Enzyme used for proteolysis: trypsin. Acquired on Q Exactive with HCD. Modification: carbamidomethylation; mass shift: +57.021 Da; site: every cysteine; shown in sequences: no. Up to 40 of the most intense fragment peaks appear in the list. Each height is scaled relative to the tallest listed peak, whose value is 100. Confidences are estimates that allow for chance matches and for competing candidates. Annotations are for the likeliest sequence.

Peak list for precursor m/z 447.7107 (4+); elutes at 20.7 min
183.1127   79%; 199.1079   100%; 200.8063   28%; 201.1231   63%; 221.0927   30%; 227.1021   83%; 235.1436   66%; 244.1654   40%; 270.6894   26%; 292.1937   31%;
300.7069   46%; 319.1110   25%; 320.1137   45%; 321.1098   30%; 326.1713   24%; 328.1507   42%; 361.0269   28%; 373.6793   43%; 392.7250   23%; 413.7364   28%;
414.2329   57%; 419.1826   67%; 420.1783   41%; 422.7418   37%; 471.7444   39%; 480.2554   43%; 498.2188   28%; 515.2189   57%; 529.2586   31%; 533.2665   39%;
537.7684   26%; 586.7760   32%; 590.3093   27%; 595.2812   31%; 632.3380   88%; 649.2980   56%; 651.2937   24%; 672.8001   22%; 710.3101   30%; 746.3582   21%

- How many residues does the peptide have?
  15 amino acid residues.

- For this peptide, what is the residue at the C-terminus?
  Arginine [R].

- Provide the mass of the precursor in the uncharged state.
  Multiplying (m/z − 1.00728) by 4 gives a neutral mass of 1786.814 Da.

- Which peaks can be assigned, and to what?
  {"b2": 199.1079, "y6-NH3²⁺": 414.2329, "y4²⁺": 300.7069, "y7²⁺": 480.2554, "b3": 328.1507, "y3²⁺": 244.1654, "y7-NH3²⁺": 471.7444, "y6²⁺": 422.7418, "y9²⁺": 595.2812, "y8-NH3²⁺": 529.2586, "y4-NH3²⁺": 292.1937, "y4³⁺": 200.8063, "y6-H2O²⁺": 413.7364, "internal PEVGD": 498.2188, "y8²⁺": 537.7684, "internal PEV": 326.1713}

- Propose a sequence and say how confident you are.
  TPEVGDDDDEDLRRR
Assignment confidence: 99%

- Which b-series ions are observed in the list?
  b2 and b3.

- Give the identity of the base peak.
  m/z 199.1079 is assigned as b2, that is, the first 2 residues (TP), charge 1+.